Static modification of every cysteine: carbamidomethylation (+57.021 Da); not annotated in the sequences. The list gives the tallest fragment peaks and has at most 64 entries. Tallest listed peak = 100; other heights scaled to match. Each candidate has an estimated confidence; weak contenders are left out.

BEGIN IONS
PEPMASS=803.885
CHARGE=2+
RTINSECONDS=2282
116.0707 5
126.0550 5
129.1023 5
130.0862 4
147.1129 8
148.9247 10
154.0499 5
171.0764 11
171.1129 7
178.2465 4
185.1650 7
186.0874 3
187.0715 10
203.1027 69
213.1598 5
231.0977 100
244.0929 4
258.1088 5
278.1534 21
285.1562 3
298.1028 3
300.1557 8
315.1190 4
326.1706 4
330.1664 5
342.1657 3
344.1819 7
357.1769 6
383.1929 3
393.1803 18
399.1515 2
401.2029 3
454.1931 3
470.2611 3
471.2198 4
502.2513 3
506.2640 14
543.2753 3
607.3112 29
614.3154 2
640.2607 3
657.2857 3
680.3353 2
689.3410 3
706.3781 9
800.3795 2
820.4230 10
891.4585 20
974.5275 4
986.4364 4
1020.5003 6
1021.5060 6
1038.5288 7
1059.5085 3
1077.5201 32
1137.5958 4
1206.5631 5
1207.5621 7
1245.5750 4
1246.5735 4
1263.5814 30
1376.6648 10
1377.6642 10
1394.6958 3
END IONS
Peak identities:
  147.1129 y1
  278.1534 y2
  393.1803 y3
  506.2640 y4
  607.3112 y5
  706.3781 y6
  820.4230 y7
  891.4585 y8
  1020.5003 y9
  1077.5201 y10
  1206.5631 y11
  1263.5814 y12
  1376.6648 y13
  231.0977 b2
  344.1819 b3
  401.2029 b4
  129.1023 y1-H2O
  130.0862 y1-NH3
  1059.5085 y10-H2O
  1245.5750 y12-H2O
  1246.5735 y12-NH3
  326.1706 b3-H2O
  383.1929 b4-H2O
  203.1027 a2
  171.1129 internal LG
  186.0874 internal AN
  187.0715 internal GE
  244.0929 internal GEG
  258.1088 internal GEA
  285.1562 internal ANV
  300.1557 internal LGE
  330.1664 internal TLD
  357.1769 internal LGEG
  1021.5060 y9 13C
  1207.5621 y11 13C
  1377.6642 y13 13C
Putative peptide: SE[Methyl]LGEGEANVTLDMK
Est. probability: 90%
Modifications: methylation on E2
Theoretical neutral mass: 1605.7556 Da
Intensity explained: 81%
Observed mass: 1605.755 Da
Order taken from the database: S1-E2

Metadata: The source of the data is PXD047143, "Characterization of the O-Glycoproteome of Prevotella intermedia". In terms of species, the sample is from Prevotella intermedia ATCC 25611 = DSM 20706. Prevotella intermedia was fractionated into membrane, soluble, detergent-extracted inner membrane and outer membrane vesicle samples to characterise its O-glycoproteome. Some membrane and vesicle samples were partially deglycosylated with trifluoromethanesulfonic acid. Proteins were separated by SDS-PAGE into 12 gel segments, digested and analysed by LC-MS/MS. Sample conditions: strain: ATCC 25611. Protease used: trypsin. Analysis was carried out on Orbitrap Fusion Lumos.